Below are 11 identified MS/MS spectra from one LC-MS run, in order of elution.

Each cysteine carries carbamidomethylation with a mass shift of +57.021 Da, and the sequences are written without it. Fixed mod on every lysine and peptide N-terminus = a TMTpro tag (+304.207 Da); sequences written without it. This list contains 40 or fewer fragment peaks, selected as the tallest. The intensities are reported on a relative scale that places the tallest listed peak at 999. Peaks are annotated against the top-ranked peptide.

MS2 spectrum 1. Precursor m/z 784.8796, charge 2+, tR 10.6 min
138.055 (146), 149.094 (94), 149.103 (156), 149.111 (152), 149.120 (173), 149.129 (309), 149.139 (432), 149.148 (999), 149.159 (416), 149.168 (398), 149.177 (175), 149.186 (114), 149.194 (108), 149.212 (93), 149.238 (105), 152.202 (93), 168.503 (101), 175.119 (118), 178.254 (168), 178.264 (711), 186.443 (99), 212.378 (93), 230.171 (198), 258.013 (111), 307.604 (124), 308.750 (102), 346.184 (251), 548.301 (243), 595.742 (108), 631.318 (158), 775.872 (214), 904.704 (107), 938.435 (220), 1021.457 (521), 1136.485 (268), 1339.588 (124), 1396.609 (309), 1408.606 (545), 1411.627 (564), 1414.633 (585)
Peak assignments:
| m/z | ion |
|---|---|
| 175.119 | y(1) |
| 346.184 | y(3) |
| 631.318 | y(6) |
| 1021.457 | y(10) |
| 1136.485 | y(11) |
| 548.301 | b(2) |
| 938.435 | b(6) |
| 775.872 | precursor-H2O++ |
Candidate: QDSSSEVGENGR
ID confidence: 0.90
Modified residues: only the fixed ones
Mass error: +3.0 ppm
Cleavages seen: 5 of 11

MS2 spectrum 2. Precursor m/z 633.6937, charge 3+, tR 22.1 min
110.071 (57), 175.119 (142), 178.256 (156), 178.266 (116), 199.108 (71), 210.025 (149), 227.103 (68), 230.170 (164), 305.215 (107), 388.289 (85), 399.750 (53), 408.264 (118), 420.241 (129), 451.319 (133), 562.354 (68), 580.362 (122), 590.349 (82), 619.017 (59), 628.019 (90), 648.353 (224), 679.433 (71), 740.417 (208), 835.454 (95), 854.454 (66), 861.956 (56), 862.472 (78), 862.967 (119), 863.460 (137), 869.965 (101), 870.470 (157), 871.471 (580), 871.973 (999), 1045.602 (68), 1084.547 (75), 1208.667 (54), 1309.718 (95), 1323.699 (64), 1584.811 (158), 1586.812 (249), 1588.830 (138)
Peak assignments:
| m/z | ion |
|---|---|
| 175.119 | y(1) |
| 408.264 | y(4)++ |
| 1045.602 | y(6) |
| 1208.667 | y(7) |
| 1309.718 | y(8) |
| 740.417 | y(10)++ |
| 420.241 | b(1) |
| 590.349 | b(3) |
| 854.454 | b(5) |
| 1084.547 | b(7) |
| 862.967 | b(10)++ |
| 399.750 | y(4)-NH3++ |
| 562.354 | a(3) |
| 628.019 | precursor-NH3+++ |
| 110.071 | immonium H |
| 305.215 | intact tag |
Candidate: DAVTYTEHAKR
ID confidence: 0.99
Modified residues: only the fixed ones
Mass error: +4.5 ppm
Cleavages seen: 6 of 10

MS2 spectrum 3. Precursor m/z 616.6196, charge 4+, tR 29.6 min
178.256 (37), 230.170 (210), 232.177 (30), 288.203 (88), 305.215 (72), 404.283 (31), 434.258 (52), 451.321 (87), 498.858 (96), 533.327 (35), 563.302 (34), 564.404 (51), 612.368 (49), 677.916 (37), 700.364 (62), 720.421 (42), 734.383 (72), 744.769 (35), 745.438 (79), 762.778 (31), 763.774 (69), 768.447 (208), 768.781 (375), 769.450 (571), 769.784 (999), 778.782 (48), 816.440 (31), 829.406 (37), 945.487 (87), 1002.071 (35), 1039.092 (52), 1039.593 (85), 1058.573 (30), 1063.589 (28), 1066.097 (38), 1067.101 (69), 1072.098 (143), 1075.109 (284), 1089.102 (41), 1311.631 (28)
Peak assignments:
| m/z | ion |
|---|---|
| 451.321 | y(1) |
| 564.404 | y(2) |
| 498.858 | y(3)++ |
| 677.916 | y(7)++ |
| 434.258 | b(1) |
| 563.302 | b(2) |
| 734.383 | b(8)++ |
| 612.368 | precursor-NH3++++ |
| 305.215 | intact tag |
Candidate: EENKGGEDKLK
ID confidence: 0.90
Modified residues: only the fixed ones
Mass error: +0.2 ppm
Cleavages seen: 6 of 10

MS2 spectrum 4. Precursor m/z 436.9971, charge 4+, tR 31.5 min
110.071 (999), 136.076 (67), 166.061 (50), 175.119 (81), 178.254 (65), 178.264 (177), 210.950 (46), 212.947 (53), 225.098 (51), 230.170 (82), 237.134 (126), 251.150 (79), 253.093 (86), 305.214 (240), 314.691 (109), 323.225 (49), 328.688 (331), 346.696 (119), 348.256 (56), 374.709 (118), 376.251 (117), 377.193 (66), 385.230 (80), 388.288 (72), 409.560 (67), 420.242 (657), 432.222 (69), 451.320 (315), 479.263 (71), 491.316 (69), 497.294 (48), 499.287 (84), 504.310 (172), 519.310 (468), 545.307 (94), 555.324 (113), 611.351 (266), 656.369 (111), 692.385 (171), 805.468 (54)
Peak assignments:
| m/z | ion |
|---|---|
| 451.320 | y(1) |
| 611.351 | y(2) |
| 374.709 | y(3)++ |
| 432.222 | y(4)++ |
| 545.307 | y(6)++ |
| 409.560 | y(7)+++ |
| 420.242 | b(1) |
| 519.310 | b(2) |
| 656.369 | b(3) |
| 328.688 | b(3)++ |
| 385.230 | b(4)++ |
| 499.287 | b(6)++ |
| 491.316 | a(2) |
| 225.098 | int DH-CO |
| 237.134 | int VH |
| 251.150 | int HL |
| 253.093 | int DH |
| 479.263 | int HLID |
| 110.071 | immonium H |
| 305.214 | intact tag |
Candidate: DVHLIDHCK
ID confidence: 0.99
Modified residues: only the fixed ones
Mass error: +0.3 ppm
Cleavages seen: 8 of 8

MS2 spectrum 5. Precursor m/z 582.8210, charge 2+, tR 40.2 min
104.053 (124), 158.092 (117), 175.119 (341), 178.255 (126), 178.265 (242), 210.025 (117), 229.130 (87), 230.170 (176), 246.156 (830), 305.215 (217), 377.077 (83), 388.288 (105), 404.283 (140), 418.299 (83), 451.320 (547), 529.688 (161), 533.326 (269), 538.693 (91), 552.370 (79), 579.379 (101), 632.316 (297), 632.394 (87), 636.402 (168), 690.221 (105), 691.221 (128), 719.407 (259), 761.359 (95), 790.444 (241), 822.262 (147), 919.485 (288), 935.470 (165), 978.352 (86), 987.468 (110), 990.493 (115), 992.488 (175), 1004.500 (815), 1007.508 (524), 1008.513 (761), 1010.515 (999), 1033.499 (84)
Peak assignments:
| m/z | ion |
|---|---|
| 175.119 | y(1) |
| 246.156 | y(2) |
| 632.316 | y(5) |
| 761.359 | y(6) |
| 404.283 | b(1) |
| 533.326 | b(2) |
| 719.407 | b(3) |
| 790.444 | b(4) |
| 919.485 | b(5) |
| 158.092 | y(1)-NH3 |
| 229.130 | y(2)-NH3 |
| 305.215 | intact tag |
Candidate: VEWAEAR
ID confidence: 0.99
Modified residues: only the fixed ones
Mass error: +1.3 ppm
Cleavages seen: 6 of 6

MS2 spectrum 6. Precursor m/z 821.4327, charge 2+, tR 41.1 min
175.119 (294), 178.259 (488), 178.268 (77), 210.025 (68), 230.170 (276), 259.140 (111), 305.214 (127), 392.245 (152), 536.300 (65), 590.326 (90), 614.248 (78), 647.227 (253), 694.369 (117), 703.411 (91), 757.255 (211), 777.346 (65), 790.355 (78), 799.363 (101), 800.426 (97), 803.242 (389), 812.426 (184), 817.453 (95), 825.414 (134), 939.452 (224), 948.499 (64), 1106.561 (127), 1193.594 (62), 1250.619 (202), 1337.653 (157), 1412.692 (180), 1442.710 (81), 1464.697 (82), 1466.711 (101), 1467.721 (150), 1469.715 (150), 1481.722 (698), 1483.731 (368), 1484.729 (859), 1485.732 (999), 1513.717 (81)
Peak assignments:
| m/z | ion |
|---|---|
| 175.119 | y(1) |
| 590.326 | y(6) |
| 703.411 | y(7) |
| 817.453 | y(8) |
| 948.499 | y(9) |
| 1106.561 | y(11) |
| 1193.594 | y(12) |
| 1250.619 | y(13) |
| 392.245 | b(1) |
| 536.300 | b(3) |
| 694.369 | b(5) |
| 825.414 | b(6) |
| 939.452 | b(7) |
| 259.140 | y(2)-NH3 |
| 800.426 | y(8)-NH3 |
| 812.426 | precursor-H2O++ |
| 305.214 | intact tag |
Candidate: SGSGTMNLGGSLTR
ID confidence: 0.99
Modified residues: only the fixed ones
Mass error: +1.9 ppm
Cleavages seen: 8 of 13

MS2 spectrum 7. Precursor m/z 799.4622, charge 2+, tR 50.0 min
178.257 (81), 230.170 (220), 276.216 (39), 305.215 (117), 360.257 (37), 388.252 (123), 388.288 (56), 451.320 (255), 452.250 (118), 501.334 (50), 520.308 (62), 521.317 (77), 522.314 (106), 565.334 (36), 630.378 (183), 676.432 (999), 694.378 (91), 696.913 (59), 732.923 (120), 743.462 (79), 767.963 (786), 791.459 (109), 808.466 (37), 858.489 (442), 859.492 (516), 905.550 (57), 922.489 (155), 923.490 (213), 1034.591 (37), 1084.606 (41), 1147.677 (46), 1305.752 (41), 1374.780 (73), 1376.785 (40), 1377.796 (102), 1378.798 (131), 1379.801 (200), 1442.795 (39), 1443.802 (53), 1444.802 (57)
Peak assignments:
| m/z | ion |
|---|---|
| 451.320 | y(1) |
| 676.432 | y(3) |
| 791.459 | y(4) |
| 452.250 | b(1) |
| 565.334 | b(2) |
| 694.378 | b(3) |
| 922.489 | b(5) |
| 501.334 | b(2)-CH4SO |
| 630.378 | b(3)-CH4SO |
| 743.462 | b(4)-CH4SO |
| 858.489 | b(5)-CH4SO |
| 305.215 | intact tag |
Candidate: M[Oxidation]LEIDPQK
ID confidence: 0.99
Modified residues: oxidation on M1
Mass error: +3.5 ppm
Cleavages seen: 6 of 7

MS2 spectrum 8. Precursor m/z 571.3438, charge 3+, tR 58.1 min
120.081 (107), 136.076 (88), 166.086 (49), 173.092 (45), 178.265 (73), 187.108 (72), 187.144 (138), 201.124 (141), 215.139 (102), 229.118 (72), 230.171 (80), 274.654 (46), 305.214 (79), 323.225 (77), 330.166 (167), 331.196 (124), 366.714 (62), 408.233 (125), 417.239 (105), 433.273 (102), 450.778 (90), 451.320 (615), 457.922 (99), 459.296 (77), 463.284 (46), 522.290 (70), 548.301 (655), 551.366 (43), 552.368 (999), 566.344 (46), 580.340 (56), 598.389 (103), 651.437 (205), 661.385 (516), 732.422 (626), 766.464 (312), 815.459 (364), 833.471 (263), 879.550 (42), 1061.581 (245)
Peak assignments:
| m/z | ion |
|---|---|
| 451.320 | y(1) |
| 552.368 | y(2) |
| 651.437 | y(3) |
| 766.464 | y(4) |
| 879.550 | y(5) |
| 433.273 | b(1) |
| 548.301 | b(2) |
| 661.385 | b(3) |
| 732.422 | b(4) |
| 833.471 | b(5) |
| 1061.581 | b(7) |
| 815.459 | b(5)-H2O |
| 173.092 | int AT |
| 187.144 | int TL-CO |
| 201.124 | int VT |
| 215.139 | int TL |
| 229.118 | int DL |
| 330.166 | int TLD |
| 305.214 | intact tag |
Candidate: QDLATLDVTK
ID confidence: 0.99
Modified residues: only the fixed ones
Mass error: +4.8 ppm
Cleavages seen: 9 of 9

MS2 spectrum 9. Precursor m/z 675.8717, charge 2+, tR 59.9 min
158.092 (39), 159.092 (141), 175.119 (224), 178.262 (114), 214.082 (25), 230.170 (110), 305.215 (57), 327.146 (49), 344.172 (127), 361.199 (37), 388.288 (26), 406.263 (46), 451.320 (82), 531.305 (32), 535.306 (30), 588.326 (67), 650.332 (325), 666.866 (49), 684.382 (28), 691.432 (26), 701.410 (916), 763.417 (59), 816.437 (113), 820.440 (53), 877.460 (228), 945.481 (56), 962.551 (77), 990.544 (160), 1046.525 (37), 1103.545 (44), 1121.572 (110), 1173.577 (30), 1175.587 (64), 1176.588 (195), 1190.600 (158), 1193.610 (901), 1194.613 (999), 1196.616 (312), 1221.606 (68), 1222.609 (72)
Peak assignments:
| m/z | ion |
|---|---|
| 175.119 | y(1) |
| 361.199 | y(2) |
| 531.305 | y(4) |
| 588.326 | y(5) |
| 701.410 | y(6) |
| 816.437 | y(7) |
| 945.481 | y(8) |
| 406.263 | b(1) |
| 535.306 | b(2) |
| 650.332 | b(3) |
| 763.417 | b(4) |
| 820.440 | b(5) |
| 877.460 | b(6) |
| 990.544 | b(7) |
| 158.092 | y(1)-NH3 |
| 344.172 | y(2)-NH3 |
| 684.382 | y(6)-NH3 |
| 962.551 | a(7) |
| 666.866 | precursor-H2O++ |
| 159.092 | immonium W |
| 305.215 | intact tag |
Candidate: TEDIGGLWR
ID confidence: 0.99
Modified residues: only the fixed ones
Mass error: +1.8 ppm
Cleavages seen: 8 of 8

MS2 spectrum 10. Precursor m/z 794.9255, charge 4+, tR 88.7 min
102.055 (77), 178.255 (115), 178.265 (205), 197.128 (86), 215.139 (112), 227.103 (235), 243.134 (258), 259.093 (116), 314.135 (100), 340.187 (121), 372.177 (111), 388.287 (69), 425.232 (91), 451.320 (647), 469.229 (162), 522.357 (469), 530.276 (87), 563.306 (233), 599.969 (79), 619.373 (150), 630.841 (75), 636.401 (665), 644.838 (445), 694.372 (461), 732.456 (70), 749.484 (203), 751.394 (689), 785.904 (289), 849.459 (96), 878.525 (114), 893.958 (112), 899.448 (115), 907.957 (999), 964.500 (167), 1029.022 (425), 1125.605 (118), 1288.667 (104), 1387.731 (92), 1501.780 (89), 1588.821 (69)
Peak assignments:
| m/z | ion |
|---|---|
| 451.320 | y(1) |
| 522.357 | y(2) |
| 636.401 | y(3) |
| 749.484 | y(4) |
| 878.525 | y(5) |
| 849.459 | b(4) |
| 425.232 | b(4)++ |
| 1125.605 | b(6) |
| 563.306 | b(6)++ |
| 1288.667 | b(7) |
| 644.838 | b(7)++ |
| 1387.731 | b(8) |
| 694.372 | b(8)++ |
| 1501.780 | b(9) |
| 751.394 | b(9)++ |
| 1588.821 | b(10) |
| 907.957 | b(12)++ |
| 964.500 | b(13)++ |
| 1029.022 | b(14)++ |
| 619.373 | y(3)-NH3 |
| 732.456 | y(4)-NH3 |
| 785.904 | b(10)-H2O++ |
| 899.448 | b(12)-NH3++ |
| 215.139 | int EL-CO |
| 227.103 | int PE |
| 243.134 | int EL |
| 259.093 | int EE |
| 314.135 | int SPE |
| 340.187 | int PEL |
| 372.177 | int ELE |
| 469.229 | int PELE |
| 102.055 | immonium E |
Candidate: RLCDLYYVNSPELELEELNAK
ID confidence: 0.99
Modified residues: only the fixed ones
Mass error: +0.3 ppm
Cleavages seen: 14 of 20

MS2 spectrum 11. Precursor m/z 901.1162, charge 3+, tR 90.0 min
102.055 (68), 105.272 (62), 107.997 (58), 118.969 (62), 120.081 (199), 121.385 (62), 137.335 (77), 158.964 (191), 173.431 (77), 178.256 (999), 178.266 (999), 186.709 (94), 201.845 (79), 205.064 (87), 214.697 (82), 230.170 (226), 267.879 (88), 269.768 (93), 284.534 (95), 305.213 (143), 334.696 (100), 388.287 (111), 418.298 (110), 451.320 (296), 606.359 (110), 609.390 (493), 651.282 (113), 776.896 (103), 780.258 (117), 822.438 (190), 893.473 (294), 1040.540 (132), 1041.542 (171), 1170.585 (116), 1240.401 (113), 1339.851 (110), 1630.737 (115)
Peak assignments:
| m/z | ion |
|---|---|
| 451.320 | y(1) |
| 609.390 | y(3) |
| 418.298 | b(1) |
| 606.359 | b(3) |
| 822.438 | b(5) |
| 893.473 | b(6) |
| 1040.540 | b(7) |
| 102.055 | immonium E |
| 120.081 | immonium F |
| 305.213 | intact tag |
| 1041.542 | b(7) 13C |
Candidate: LGMTDAFEEGM[Oxidation]ADFSGIASK
ID confidence: 0.90
Modified residues: oxidation on M11
Mass error: -0.2 ppm
Cleavages seen: 7 of 19

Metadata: The sample under study is from Mus musculus. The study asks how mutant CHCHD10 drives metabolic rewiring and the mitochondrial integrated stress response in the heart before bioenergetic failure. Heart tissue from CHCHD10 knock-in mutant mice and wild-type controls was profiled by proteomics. The sample: material: heart. The sample was digested using trypsin. The mass spectrometer used was Orbitrap Fusion Lumos, with HCD as the fragmentation method.